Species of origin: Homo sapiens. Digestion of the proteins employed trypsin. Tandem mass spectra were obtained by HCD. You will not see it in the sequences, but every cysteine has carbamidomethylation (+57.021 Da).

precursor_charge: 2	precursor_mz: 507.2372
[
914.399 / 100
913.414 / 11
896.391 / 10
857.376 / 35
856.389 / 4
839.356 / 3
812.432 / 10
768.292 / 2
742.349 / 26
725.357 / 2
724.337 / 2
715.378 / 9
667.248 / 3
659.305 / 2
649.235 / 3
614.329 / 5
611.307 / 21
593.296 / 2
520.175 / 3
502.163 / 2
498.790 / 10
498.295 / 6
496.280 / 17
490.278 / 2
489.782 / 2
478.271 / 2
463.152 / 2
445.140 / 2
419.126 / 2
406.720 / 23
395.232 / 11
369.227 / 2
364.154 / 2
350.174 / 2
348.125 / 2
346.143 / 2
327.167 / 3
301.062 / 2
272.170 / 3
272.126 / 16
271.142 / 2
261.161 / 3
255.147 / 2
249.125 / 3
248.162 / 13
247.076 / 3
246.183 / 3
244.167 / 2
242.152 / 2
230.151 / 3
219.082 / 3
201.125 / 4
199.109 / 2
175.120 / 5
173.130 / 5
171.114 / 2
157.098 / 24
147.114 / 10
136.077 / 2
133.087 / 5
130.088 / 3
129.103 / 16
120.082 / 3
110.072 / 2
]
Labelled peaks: 120.082 = Imm-F, 129.103 = a2, 130.088 = y1-NH3, 147.114 = y1, 157.098 = b2, 219.082 = int N[Deamidated]M-CO, 230.151 = y2-H2O, 247.076 = int N[Deamidated]M, 248.162 = y2, 249.125 = int TF, 272.126 = b3, 346.143 = int DTF-H2O, 348.125 = int MDT, 350.174 = int TFT, 364.154 = int DTF, 395.232 = y3, 419.126 = int GN[Deamidated]MD, 463.152 = int N[Deamidated]MDT, 478.271 = y4-H2O, 496.280 = y4, 593.296 = y5-H2O, 611.307 = y5, 724.337 = y6-H2O, 742.349 = y6, 857.376 = y7, 896.391 = y8-H2O, 914.399 = y8
Interpretation: VGN[Deamidated]MDTFTK [almost certain, 99%]
Modifications: deamidation on N3 | Intensity explained: 68% | Bonds covered: 8 of 8 | From protein: Toll-like receptor 2 (TLR2, O60603) | Residues the ladder does not order: none